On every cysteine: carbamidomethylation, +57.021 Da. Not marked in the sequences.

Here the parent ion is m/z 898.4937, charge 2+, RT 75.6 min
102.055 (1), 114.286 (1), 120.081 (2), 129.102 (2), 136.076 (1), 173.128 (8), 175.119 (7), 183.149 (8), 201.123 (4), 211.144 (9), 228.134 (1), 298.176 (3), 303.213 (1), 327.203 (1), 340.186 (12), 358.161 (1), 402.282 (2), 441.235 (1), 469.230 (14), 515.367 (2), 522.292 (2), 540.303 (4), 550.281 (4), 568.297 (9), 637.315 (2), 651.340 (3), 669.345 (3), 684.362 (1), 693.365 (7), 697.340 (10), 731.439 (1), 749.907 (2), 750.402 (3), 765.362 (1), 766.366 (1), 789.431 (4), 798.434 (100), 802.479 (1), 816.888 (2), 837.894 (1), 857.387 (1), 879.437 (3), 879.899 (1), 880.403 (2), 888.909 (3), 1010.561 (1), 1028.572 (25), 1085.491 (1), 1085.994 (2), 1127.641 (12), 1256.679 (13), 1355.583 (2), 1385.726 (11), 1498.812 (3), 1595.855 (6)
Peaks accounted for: {"Imm-E": 102.06, "a2": 173.13, "y1": 175.12, "internal IP-CO": 183.15, "b2": 201.12, "internal IP": 211.14, "b3": 298.18, "y2": 303.21, "internal PLE": 340.19, "internal EEV": 358.16, "y3": 402.28, "internal PLEE": 469.23, "y4": 515.37, "b5-H2O": 522.29, "b5": 540.30, "internal PLEEV": 568.30, "b6-H2O": 651.34, "b6": 669.35, "y12-H2O²⁺": 684.36, "y12²⁺": 693.37, "internal PLEEVE": 697.34, "y6": 731.44, "y13²⁺": 749.91, "b7-H2O": 750.40, "y14-H2O²⁺": 789.43, "y14²⁺": 798.43, "y7": 802.48, "b8-H2O": 879.44, "y9-H2O": 1010.56, "y9": 1028.57, "y10": 1127.64, "y11": 1256.68, "y12": 1385.73, "y13": 1498.81, "y14": 1595.86}
Candidate peptides:
1. SIPLEEVEPASEIVKR: very high, 99%
Modified residues: none | Cleavages seen: 12 of 15 | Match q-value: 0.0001 | Neutral mass: 1794.973 Da | Residues whose order the peaks leave open: S1-I2, E8-P9, S11-E12

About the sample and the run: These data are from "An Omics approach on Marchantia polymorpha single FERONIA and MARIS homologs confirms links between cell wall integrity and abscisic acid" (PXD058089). The origin of the sample is Marchantia polymorpha. Conditions of this sample: run type: fraction series; material: thallus with rhizoids; pooled conditions: Tak-1, Tak-2, Mpfer-1, Mpmri-1; extract: strong cation exchange fractionation; fraction: SCX fraction 7. Protease for the digest: trypsin. Instrument used: Q Exactive Plus. Fragmentation used: HCD.